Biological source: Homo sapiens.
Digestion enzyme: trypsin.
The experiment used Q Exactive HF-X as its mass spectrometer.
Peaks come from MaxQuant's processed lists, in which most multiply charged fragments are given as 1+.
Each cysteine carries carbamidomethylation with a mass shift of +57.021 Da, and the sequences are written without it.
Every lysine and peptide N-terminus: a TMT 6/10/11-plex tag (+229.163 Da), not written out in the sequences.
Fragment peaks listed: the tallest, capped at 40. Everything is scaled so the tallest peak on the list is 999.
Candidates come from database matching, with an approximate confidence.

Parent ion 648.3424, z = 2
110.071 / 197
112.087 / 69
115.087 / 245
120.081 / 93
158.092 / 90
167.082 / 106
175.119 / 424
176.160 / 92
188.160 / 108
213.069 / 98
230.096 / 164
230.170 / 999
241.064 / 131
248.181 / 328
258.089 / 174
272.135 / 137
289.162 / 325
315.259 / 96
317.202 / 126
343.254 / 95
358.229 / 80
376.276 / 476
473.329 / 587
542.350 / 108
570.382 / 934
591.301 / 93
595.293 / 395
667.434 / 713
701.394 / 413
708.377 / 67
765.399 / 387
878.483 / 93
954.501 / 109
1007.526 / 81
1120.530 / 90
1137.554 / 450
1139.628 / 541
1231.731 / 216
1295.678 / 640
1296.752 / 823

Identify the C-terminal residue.
Arginine (R).

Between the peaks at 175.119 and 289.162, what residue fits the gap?
For a gap of 114.043, the match is asparagine (N), with residue mass 114.043.

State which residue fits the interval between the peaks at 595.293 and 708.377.
Spacing 113.084 -> leucine or isoleucine (L/I), residue mass 113.084.

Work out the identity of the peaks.
175.119  y1
289.162  y2
701.394  y6
317.202  b1
595.293  b3
708.377  b4
765.399  b5
878.483  b6
1007.526  b7
158.092  y1-17
272.135  y2-17
1295.678  parent
112.087  immonium R-17
230.170  cleaved tag

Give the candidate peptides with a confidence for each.
1) SYDLGIENR, 0.99

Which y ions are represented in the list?
y1, y2 and y6.

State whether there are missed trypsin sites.
None.

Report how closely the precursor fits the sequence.
Compared with the calculated m/z (648.3433), the error amounts to -1.4 ppm.

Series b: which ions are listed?
b1, b3, b4, b5, b6 and b7.